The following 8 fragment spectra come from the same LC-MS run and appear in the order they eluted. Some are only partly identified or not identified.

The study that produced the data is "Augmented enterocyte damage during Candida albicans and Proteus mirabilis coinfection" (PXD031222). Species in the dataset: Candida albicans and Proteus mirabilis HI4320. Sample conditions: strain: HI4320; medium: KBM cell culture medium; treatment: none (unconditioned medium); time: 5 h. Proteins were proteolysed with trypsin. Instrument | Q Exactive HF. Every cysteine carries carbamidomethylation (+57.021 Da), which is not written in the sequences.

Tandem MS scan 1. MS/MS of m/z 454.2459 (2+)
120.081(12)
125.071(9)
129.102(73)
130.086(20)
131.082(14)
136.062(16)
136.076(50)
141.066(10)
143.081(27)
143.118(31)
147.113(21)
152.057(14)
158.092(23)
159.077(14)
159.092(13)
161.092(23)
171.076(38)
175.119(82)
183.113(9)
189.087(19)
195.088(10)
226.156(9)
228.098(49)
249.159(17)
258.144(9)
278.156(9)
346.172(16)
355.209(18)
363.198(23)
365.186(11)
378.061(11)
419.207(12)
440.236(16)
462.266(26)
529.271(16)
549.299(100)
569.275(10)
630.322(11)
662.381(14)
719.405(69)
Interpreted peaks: 175.12 -> y(1); 363.20 -> y(3); 462.27 -> y(4); 549.30 -> y(5); 662.38 -> y(6); 719.41 -> y(7); 189.09 -> b(2); 158.09 -> y(1)-NH3; 346.17 -> y(3)-NH3; 171.08 -> b(2)-H2O; 228.10 -> b(3)-H2O; 161.09 -> a(2); 131.08 -> TG-CO internal; 141.07 -> TG-H2O internal; 159.08 -> TG internal; 258.14 -> GIS internal
ID: STGISVSTR
P(correct): 99%

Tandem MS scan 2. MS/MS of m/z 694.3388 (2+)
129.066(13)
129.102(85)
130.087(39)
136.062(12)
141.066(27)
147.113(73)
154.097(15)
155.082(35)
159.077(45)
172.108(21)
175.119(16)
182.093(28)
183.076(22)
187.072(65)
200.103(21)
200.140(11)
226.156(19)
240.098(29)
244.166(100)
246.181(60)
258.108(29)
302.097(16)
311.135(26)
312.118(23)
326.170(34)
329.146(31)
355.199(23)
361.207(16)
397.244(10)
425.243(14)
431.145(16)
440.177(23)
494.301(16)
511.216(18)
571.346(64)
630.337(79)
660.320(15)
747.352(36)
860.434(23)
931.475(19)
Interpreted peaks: 147.11 -> y(1); 244.17 -> y(2); 660.32 -> y(6); 747.35 -> y(7); 860.43 -> y(8); 931.48 -> y(9); 200.10 -> b(2); 329.15 -> b(3); 129.10 -> y(1)-H2O; 130.09 -> y(1)-NH3; 226.16 -> y(2)-H2O; 355.20 -> y(3)-H2O; 182.09 -> b(2)-H2O; 183.08 -> b(2)-NH3; 311.14 -> b(3)-H2O; 312.12 -> b(3)-NH3; 440.18 -> b(4)-NH3; 511.22 -> b(5)-NH3; 172.11 -> a(2); 141.07 -> GT-H2O internal; 159.08 -> GT internal; 240.10 -> EQ-H2O internal; 258.11 -> EQ internal
ID: QAEQALSGTEEPK
P(correct): 99%

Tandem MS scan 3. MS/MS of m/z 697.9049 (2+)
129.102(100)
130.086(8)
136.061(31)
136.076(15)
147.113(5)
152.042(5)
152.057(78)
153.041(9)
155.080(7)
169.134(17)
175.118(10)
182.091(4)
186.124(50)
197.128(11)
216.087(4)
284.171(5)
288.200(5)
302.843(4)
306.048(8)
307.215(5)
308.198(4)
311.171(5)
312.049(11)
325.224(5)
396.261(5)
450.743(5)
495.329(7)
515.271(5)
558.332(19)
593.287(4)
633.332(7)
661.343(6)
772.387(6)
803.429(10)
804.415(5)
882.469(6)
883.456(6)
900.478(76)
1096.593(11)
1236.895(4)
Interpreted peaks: 147.11 -> y(1); 593.29 -> y(6); 803.43 -> y(8); 900.48 -> y(9); 450.74 -> y(9)^2; 1096.59 -> y(11); 396.26 -> b(4); 495.33 -> b(5); 129.10 -> y(1)-H2O; 130.09 -> y(1)-NH3; 882.47 -> y(9)-H2O; 883.46 -> y(9)-NH3; 308.20 -> PPL internal; 325.22 -> KPV internal
ID: IGKPVPPLNSSASK
P(correct): 90%

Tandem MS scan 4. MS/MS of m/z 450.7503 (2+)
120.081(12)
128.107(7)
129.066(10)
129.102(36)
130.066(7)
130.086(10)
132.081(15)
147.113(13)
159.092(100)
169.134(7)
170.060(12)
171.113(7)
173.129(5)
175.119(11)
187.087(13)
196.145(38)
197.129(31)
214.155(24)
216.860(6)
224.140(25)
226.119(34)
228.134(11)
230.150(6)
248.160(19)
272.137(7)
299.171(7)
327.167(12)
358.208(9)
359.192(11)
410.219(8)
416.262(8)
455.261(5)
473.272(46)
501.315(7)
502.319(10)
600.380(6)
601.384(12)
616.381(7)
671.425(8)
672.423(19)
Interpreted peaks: 147.11 -> y(1); 248.16 -> y(2); 473.27 -> y(4); 129.10 -> y(1)-H2O; 130.09 -> y(1)-NH3; 230.15 -> y(2)-H2O; 358.21 -> y(3)-H2O; 359.19 -> y(3)-NH3; 455.26 -> y(4)-H2O; 228.13 -> y(4)-H2O^2; 224.14 -> b(2)-H2O; 410.22 -> b(3)-H2O; 214.16 -> a(2); 226.12 -> PQ internal; 327.17 -> PQT internal; 159.09 -> imm. W
ID: QLWPQTK
P(correct): 98%

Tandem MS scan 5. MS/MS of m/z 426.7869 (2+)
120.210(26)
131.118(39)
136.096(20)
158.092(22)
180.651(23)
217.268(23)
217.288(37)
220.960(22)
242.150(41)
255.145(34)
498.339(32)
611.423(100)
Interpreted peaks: 498.34 -> y(4); 611.42 -> y(5); 242.15 -> b(2); 158.09 -> y(1)-NH3; 255.15 -> y(2)-NH3
ID: LQLLIPR
P(correct): 45%
Other contenders: LQLIIPR (45%)
Leucine and isoleucine cannot be told apart here.

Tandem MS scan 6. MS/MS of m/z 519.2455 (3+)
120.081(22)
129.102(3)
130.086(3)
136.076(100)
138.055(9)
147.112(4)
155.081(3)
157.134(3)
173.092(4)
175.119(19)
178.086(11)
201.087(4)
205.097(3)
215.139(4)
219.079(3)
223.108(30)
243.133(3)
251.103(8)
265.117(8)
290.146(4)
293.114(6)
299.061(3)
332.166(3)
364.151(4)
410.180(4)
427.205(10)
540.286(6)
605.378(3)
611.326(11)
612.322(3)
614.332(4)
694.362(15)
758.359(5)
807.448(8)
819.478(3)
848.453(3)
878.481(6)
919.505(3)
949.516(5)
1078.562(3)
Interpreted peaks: 175.12 -> y(1); 290.15 -> y(2); 427.21 -> y(3); 540.29 -> y(4); 611.33 -> y(5); 758.36 -> y(6); 251.10 -> b(2); 410.18 -> y(3)-NH3; 694.36 -> y(6)-CH4SO; 807.45 -> y(7)-CH4SO; 878.48 -> y(8)-CH4SO; 949.52 -> y(9)-CH4SO; 1078.56 -> y(10)-CH4SO; 223.11 -> a(2); 173.09 -> EA-CO internal; 201.09 -> EA internal; 219.08 -> M[+15.9949]A internal; 265.12 -> YE-CO internal; 293.11 -> YE internal; 332.17 -> ALM[+15.9949] internal; 364.15 -> YEA internal; 136.08 -> imm. Y
ID: YSYEAALM[+15.9949]ALHDR
P(correct): 99%

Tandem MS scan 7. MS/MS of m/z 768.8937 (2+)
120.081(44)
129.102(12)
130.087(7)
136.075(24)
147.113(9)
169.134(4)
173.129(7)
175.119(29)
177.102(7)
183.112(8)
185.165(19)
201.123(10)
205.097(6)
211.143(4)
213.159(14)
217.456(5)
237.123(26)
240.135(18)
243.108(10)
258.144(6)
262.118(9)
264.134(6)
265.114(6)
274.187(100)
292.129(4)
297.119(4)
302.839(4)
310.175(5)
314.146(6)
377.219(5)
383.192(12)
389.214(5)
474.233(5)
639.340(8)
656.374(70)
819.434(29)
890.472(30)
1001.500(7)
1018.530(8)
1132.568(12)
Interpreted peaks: 175.12 -> y(1); 274.19 -> y(2); 389.21 -> y(3); 656.37 -> y(6); 819.43 -> y(7); 890.47 -> y(8); 1018.53 -> y(9); 1132.57 -> y(10); 201.12 -> b(2); 258.14 -> b(3); 639.34 -> y(6)-NH3; 1001.50 -> y(9)-NH3; 183.11 -> b(2)-H2O; 240.14 -> b(3)-H2O; 173.13 -> a(2); 177.10 -> GF-CO internal; 205.10 -> GF internal; 243.11 -> NQ internal; 262.12 -> FN internal; 292.13 -> SGF internal; 314.15 -> NQA internal; 383.19 -> PGID internal; 120.08 -> imm. F; 136.08 -> imm. Y
ID: LSGFNQAYPGIDVR
P(correct): 99%

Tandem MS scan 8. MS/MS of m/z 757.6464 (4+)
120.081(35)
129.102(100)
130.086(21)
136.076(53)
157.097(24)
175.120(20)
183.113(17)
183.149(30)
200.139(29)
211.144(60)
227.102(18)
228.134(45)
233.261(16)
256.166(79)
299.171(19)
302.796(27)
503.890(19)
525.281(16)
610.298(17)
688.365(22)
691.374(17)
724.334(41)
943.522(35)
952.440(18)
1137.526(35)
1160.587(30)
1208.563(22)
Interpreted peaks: 175.12 -> y(1); 610.30 -> y(5); 724.33 -> y(6); 952.44 -> y(8); 1137.53 -> y(10); 1208.56 -> y(11); 157.10 -> b(2); 256.17 -> b(3); 943.52 -> b(9); 129.10 -> a(2); 183.15 -> PL-CO internal; 200.14 -> LN-CO internal; 211.14 -> PL internal; 228.13 -> LN internal; 136.08 -> imm. Y
ID: GVVADKPLYILNITQGHAGQEVNSANYR
P(correct): 90%